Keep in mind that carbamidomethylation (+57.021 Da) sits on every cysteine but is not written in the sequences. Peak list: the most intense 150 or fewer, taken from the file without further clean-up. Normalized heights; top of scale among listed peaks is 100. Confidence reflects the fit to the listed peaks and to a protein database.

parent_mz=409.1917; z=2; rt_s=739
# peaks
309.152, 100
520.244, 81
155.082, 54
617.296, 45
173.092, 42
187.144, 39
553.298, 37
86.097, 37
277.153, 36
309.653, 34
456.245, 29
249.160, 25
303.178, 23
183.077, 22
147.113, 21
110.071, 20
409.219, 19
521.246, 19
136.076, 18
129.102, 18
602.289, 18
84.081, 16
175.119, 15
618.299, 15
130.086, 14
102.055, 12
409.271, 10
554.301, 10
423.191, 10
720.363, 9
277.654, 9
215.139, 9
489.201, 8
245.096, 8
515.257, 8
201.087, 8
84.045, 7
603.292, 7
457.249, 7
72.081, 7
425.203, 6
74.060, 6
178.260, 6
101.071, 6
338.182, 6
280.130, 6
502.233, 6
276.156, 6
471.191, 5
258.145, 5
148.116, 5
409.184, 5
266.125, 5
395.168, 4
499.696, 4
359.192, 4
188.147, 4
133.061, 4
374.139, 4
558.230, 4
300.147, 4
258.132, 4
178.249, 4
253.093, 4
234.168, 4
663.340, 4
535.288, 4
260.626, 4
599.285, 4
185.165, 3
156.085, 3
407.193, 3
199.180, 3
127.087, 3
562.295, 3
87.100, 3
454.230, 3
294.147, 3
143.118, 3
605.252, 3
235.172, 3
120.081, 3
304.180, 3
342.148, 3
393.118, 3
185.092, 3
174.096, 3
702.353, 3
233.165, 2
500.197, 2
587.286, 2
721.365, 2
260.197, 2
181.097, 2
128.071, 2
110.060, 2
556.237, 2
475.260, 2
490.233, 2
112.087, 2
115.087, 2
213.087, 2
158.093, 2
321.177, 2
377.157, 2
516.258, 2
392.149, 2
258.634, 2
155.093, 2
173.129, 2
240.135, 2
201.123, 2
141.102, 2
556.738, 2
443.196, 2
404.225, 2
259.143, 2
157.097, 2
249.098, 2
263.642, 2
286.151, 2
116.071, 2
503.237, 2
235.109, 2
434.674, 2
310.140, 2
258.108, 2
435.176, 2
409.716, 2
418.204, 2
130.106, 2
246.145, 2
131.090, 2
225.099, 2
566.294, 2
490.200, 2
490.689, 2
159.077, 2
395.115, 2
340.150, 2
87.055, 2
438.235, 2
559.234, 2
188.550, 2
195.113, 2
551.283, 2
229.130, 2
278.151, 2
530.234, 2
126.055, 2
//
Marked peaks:
y(1) +K	147.11
y(2) +E	276.16
y(3) +M(+15.99)	423.19
y(4) +P	520.24
y(4)(2+)	260.63
y(5) +P	617.30
y(5)(2+)	309.15
b(2) +EA	201.09
y(1)-H2O	129.10
y(1)-NH3	130.09
y(2)-H2O	258.15
y(3)-CH4SO	359.19
y(4)-CH4SO	456.25
y(4)-H2O	502.23
y(5)-CH4SO	553.30
y(5)-H2O	599.29
y(5)-CH4SO(2+)	277.15
y(5)-H2O(2+)	300.15
b(2)-H2O	183.08
b(3)-H2O	280.13
a(1)	102.06
a(2)	173.09
int. PPM(+15.99)	342.15
int. PM(+15.99)E	374.14
int. PPM(+15.99)E	471.19
imm. E-H2O	84.05
imm. K-NH3	84.08
y(1)-H2O 13C	130.11
y(1)-NH3 13C	131.09
y(1) 13C	148.12
a(2) 13C	174.10
y(5)-CH4SO(2+) 13C	277.65
y(5)(2+) 13C	309.65
y(4)-CH4SO 13C	457.25
y(4)-H2O 13C	503.24
y(4) 13C	521.25
y(5)-CH4SO 13C	554.30
y(5) 13C	618.30
Proposed peptide: EAPPM(+15.99)EK
Confidence in the match: fairly confident
Close rivals: EAPP(+15.99)MEK (doubtful)
Formula: C34H56N8O13S | Monoisotopic mass: 816.3688 Da | Explained intensity: 53% | Bond coverage: 5 of 6 | Protein's organism: Homo sapiens | Neutral mass: 816.369 Da

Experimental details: The sample comes from Homo sapiens. Recorded for this sample: material: cell lysate affinity pull-down; extract: anti-HA pull-down. The protease used was trypsin. Spectra were acquired by HCD fragmentation; the instrument was Orbitrap Fusion Lumos.